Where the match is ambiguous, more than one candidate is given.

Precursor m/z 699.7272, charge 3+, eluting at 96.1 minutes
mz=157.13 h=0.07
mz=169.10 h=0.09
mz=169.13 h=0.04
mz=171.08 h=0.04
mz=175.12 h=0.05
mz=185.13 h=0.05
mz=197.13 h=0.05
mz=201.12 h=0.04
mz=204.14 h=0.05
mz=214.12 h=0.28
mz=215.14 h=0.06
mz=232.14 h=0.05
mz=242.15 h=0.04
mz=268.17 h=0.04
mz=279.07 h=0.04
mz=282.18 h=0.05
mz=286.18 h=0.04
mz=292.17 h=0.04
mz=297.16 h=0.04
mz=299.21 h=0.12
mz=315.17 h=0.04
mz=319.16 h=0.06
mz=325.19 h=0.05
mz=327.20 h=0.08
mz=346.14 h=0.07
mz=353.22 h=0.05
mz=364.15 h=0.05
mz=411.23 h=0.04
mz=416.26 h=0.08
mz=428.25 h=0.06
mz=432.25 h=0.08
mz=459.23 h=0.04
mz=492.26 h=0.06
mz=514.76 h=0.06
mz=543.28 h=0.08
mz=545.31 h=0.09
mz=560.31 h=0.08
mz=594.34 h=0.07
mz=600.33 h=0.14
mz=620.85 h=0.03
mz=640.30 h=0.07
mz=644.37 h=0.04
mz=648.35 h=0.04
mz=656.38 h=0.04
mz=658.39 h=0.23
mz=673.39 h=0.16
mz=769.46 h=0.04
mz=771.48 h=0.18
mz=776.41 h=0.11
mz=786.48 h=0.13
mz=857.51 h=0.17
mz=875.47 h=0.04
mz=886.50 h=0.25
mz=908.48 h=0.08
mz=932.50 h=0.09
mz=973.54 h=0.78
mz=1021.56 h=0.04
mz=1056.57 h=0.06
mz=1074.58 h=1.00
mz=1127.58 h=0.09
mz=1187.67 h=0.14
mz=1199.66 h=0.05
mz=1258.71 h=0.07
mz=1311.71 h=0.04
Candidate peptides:
1. YKPVPALENDLALLQLDGK (prob. 99%)
PTMs: none | Molecular formula: C96H157N23O29 | Calculated mass: 2096.1518 Da | Precursor mass error: +3.8 ppm | Share of listed intensity explained: 19% | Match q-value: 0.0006 | Species: Homo sapiens | Observed mass: 2096.160 Da | Residues the ladder does not order: Y1-K2, P3-A6, N9-D10, G18-K19
Interpreted peaks: 204.14 -> y2, 292.17 -> b2, 319.16 -> y3, 432.25 -> y4, 543.28 -> y5-NH3, 560.31 -> y5, 600.33 -> y11²⁺, 656.38 -> b6, 673.39 -> y6, 769.46 -> b7, 786.48 -> y7, 857.51 -> y8, 1127.58 -> b10, 1199.66 -> y11, 1311.71 -> b12

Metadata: The sample derives from Homo sapiens. Conditions of this sample: material: decellularized lung tissue. Digestion protease: trypsin. Acquisition: HCD on Orbitrap Fusion Lumos.